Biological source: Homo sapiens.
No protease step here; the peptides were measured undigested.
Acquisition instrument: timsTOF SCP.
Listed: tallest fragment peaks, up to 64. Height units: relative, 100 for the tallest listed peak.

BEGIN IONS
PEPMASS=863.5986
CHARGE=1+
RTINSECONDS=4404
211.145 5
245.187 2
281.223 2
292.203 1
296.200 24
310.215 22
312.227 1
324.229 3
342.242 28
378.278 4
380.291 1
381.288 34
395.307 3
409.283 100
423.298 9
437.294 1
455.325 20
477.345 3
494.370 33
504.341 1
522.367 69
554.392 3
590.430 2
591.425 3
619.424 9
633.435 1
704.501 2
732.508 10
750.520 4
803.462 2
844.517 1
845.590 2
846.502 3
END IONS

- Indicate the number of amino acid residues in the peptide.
  8 residues.

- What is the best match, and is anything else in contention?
  LPVVLPLL (0.98)

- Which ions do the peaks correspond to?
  {"b2": 211.145, "y2": 245.187, "PVV internal": 296.200, "b3": 310.215, "VVL internal": 312.227, "y3-H2O": 324.229, "y3": 342.242, "a4": 381.288, "b4": 409.283, "VLPL internal": 423.298, "y4": 455.325, "a5": 494.370, "b5": 522.367, "y5": 554.392, "a6": 591.425, "b6": 619.424, "a7": 704.501, "b7": 732.508, "y7": 750.520, "p-H2O": 845.590}